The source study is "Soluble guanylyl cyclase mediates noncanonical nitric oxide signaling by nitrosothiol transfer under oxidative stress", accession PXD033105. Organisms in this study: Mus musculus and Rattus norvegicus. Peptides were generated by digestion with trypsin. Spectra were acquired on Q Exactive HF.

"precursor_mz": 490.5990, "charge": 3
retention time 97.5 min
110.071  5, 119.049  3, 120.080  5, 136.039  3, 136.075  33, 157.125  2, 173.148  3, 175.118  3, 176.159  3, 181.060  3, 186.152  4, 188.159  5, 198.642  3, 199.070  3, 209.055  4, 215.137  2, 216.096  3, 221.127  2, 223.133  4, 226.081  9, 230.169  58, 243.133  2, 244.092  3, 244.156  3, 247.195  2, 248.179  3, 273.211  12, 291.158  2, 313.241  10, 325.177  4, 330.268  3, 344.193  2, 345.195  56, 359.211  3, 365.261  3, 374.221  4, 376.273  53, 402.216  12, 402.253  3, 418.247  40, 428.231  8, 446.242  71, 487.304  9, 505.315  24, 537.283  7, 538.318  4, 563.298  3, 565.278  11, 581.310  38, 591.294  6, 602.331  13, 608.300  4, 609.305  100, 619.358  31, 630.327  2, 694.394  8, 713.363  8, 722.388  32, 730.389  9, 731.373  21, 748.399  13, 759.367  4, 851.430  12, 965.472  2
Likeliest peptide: [TMT6plex]-DTYLENEK[TMT6plex]
Posterior probability: 50%
Runners-up: [TMT6plex]-DTYIENEK[TMT6plex] (prob. 50%)
I/L variants: identical fragment masses.
Fragment assignments under the best match:
b3 609.305
b2 446.242
tag ion 230.169
b1 345.195
y1 376.273
a2 418.247
a3 581.310
imm Y 136.075
b4 722.388
y3 619.358
y2 505.315
y4-17 731.373
y4 748.399
y3-17 602.331
b5 851.430
int. EN-18 226.081
y4-18 730.389
y2-18 487.304
b2-18 428.231
a4 694.394
b3-18 591.294
y7^2+ 563.298
y2-18^2+ 244.156
int. EN-28 216.096
int. EN 244.092
int. LE 243.133
int. LE-28 215.137
b6 965.472